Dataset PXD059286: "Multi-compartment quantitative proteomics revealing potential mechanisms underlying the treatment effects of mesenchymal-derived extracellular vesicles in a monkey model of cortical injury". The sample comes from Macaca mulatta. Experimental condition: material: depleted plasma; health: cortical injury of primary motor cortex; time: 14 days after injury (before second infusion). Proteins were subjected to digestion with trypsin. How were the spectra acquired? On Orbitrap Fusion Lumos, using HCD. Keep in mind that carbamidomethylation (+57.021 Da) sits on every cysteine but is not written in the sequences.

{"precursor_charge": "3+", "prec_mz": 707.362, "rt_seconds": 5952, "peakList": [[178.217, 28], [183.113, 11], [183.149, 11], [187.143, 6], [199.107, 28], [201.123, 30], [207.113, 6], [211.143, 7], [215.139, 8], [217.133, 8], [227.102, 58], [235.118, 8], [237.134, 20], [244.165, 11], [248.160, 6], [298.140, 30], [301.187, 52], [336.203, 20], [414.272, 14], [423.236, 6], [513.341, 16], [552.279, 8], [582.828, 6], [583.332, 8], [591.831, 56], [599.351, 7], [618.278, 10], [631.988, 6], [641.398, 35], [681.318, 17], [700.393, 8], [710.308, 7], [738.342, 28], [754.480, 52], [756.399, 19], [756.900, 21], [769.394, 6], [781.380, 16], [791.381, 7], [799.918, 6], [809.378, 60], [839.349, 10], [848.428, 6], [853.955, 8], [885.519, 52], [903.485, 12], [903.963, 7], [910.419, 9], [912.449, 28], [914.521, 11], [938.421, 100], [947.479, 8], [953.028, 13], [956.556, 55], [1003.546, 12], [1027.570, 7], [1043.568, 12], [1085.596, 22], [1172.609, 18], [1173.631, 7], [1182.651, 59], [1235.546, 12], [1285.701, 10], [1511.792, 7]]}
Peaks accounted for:
199.107  internal EP-CO
227.102  internal EP
237.134  b2
244.165  y2
298.140  internal AEP
301.187  y3
336.203  b3
414.272  y4
423.236  b4
513.341  y5
552.279  b5
582.828  y11-H2O++
583.332  y11-H2O++ iso1
591.831  y11++
618.278  b12++
641.398  y6
681.318  b6
738.342  b7
754.480  y7
781.380  a8
809.378  b8
885.519  y8
910.419  a9
938.421  b9
956.556  y9
1085.596  y10
1182.651  y11
1235.546  b12
Potential peptides:
- VHVSEEGAEPEAMLQVLGPK - almost certain
PTMs: none | Formula: C92H150N24O31S | Share of listed intensity explained: 69% | Observed mass: 2119.064 Da | Residues the ladder does not order: V1-H2, P19-K20